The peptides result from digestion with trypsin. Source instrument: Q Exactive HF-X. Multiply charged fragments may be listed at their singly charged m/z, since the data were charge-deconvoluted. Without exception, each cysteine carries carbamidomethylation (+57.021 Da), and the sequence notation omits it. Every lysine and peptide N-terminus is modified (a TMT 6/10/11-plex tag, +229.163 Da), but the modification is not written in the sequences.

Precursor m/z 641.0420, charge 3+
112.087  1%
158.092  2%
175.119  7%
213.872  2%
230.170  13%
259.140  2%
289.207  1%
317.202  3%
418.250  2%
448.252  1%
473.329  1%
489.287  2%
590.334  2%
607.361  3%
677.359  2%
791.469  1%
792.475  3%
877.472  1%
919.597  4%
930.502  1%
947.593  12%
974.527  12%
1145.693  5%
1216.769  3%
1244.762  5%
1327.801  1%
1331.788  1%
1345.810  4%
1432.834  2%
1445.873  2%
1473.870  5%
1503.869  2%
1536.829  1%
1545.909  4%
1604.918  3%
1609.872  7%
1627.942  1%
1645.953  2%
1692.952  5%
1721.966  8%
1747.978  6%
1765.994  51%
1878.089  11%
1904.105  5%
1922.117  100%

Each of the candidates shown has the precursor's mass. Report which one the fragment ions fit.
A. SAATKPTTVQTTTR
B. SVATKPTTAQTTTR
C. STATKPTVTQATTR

C
The b and y ion matches total 4 for A, 6 for B and 19 for C.

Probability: 99%
Peaks accounted for:
imm. R-NH3 112.09
y1-NH3 158.09
y1 175.12
cleaved tag 230.17
y2-NH3 259.14
a1 289.21
b1 317.20
b2 418.25
y4 448.25
b3 489.29
b4 590.33
y6 677.36
y8 877.47
a5 919.60
b5 947.59
y9 974.53
b7 1145.69
a8 1216.77
b8 1244.76
b9-H2O 1327.80
y10 1331.79
b9 1345.81
y11 1432.83
a10 1445.87
b10 1473.87
y12 1503.87
y13 1604.92
b12-H2O 1627.94
b12 1645.95